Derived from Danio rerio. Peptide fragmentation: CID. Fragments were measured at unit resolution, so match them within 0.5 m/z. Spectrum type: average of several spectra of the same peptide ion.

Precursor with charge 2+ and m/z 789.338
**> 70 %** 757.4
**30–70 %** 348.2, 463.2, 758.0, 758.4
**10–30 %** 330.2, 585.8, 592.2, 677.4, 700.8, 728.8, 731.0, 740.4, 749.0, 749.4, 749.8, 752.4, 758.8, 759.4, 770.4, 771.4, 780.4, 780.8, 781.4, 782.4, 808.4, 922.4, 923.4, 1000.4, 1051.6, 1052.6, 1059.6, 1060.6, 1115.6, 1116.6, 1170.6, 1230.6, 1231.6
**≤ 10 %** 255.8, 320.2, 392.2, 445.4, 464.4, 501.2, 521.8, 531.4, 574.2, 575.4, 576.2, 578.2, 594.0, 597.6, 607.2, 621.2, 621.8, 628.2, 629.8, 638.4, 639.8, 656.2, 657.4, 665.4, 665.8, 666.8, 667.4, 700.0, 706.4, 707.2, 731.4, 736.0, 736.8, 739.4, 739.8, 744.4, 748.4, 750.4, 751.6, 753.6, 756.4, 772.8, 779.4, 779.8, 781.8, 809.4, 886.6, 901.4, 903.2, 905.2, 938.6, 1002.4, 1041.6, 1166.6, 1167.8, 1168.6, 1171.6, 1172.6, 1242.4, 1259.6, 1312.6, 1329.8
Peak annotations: 348.2 -> y_4; 463.2 -> y_5; 578.2 -> y_6; 677.4 -> y_7; 808.4 -> y_8; 922.4 -> y_9; 1059.6 -> y_10; 629.8 -> y_12++; 1329.8 -> y_13; 665.4 -> y_13++; 320.2 -> b_3; 656.2 -> b_6; 770.4 -> b_7; 901.4 -> b_8; 1000.4 -> b_9; 1115.6 -> b_10; 1230.6 -> b_11; 445.4 -> y_5-H2O; 1041.6 -> y_10-H2O; 1170.6 -> y_11-NH3; 1312.6 -> y_13-NH3; 501.2 -> b_5-H2O; 638.4 -> b_6-H2O; 752.4 -> b_7-H2O; 1259.6 -> a_12; 330.2 -> y_4-H2O or y_7-H2O++; 780.4 -> p-H2O++; 464.4 -> y_5 isotope; 753.6 -> b_7-H2O isotope; 809.4 -> y_8 isotope; 923.4 -> y_9 isotope; 1060.6 -> y_10 isotope; 1116.6 -> b_10 isotope; 1171.6 -> y_11-NH3 isotope
Rank 1: TM(ox)AAQHNMVDDGSGK
Confidence: 0.99
Not ruled out: none close
PTMs: oxidation on M2
Calculated monoisotopic mass: 1576.6610 Da
Share of listed intensity explained: 35%